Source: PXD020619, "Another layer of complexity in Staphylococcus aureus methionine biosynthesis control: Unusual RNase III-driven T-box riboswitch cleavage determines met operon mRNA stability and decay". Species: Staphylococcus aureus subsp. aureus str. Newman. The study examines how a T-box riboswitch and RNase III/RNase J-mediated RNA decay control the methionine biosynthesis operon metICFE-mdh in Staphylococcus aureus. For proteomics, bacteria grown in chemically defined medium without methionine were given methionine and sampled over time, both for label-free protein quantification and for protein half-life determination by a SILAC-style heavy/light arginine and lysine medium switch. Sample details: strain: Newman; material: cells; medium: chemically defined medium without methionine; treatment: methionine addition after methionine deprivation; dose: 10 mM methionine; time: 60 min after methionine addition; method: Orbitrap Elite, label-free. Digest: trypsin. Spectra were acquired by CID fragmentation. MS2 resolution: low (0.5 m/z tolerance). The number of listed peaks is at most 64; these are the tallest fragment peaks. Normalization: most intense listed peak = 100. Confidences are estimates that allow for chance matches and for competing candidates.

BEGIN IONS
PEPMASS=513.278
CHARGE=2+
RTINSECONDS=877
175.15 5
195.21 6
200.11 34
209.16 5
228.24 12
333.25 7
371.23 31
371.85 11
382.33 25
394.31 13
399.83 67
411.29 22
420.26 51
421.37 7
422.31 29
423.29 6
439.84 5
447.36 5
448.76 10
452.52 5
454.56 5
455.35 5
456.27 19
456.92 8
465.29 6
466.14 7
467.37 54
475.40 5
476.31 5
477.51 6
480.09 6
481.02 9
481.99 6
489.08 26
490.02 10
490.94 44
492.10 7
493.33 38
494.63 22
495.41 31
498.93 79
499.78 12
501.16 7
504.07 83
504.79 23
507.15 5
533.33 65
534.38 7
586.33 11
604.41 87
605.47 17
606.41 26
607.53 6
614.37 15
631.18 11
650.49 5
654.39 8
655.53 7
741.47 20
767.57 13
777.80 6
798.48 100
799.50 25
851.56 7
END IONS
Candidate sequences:
#1 [+57.0215]-GLGHAISSAR: 90%
Modifications: carbamidomethylation on the N-terminus; From protein: UTP--glucose-1-phosphate uridylyltransferase (gtaB, Q99RD4); Position in protein: 109-118; Taxon: Staphylococcus aureus; Observed mass: 1024.541 Da
Identified fragments: 175.15 is y1; 200.11 is a2; 228.24 is b2; 333.25 is y3; 371.23 is y7++; 394.31 is a4; 399.83 is y8++; 420.26 is y4; 421.37 is y4 M+1; 422.31 is b4; 423.29 is b4 M+1; 456.27 is y9++; 465.29 is a5; 475.40 is b5-H2O; 493.33 is b5; 504.07 is p-H2O++; 533.33 is y5; 534.38 is y5 M+1; 604.41 is y6; 605.47 is y6 M+1; 606.41 is b6; 607.53 is b6 M+1; 741.47 is y7; 798.48 is y8; 799.50 is y8 M+1; 851.56 is b9